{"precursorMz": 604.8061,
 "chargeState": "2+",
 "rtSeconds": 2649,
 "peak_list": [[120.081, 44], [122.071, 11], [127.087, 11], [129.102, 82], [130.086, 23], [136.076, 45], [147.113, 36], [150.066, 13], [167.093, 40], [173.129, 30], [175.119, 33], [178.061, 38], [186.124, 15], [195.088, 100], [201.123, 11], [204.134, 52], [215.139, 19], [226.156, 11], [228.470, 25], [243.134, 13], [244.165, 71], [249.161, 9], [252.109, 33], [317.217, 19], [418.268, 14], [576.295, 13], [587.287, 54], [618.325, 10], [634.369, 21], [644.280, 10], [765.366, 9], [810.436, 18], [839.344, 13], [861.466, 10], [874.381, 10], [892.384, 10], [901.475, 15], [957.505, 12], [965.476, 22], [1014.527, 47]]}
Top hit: GHGFSGTFTLGK
Match confidence: confident
Modified residues: none | Precursor error: -0.8 ppm | Intensity explained: 55% | Observed mass: 1207.598 Da
Fragment annotation: 120.081 = F immonium | 129.102 = y1-H2O | 130.086 = y1-NH3 | 147.113 = y1 | 167.093 = a2 | 186.124 = y2-H2O | 195.088 = b2 | 204.134 = y2 | 215.139 = internal TL | 252.109 = b3 | 317.217 = y3 | 418.268 = y4 | 576.295 = y11²⁺ | 644.280 = b7 | 810.436 = y8 | 874.381 = b9-H2O | 957.505 = y9 | 1014.527 = y10

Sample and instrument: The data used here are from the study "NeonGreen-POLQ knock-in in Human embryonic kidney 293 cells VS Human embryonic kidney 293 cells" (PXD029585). Sampled organism(s): Homo sapiens. Sample conditions: strain: HEK-293T; material: nuclear extract; extract: mNeonGreen-Trap immunoprecipitation. Peptides were produced with trypsin as the protease. Run on Orbitrap Exploris 480, fragmented with HCD.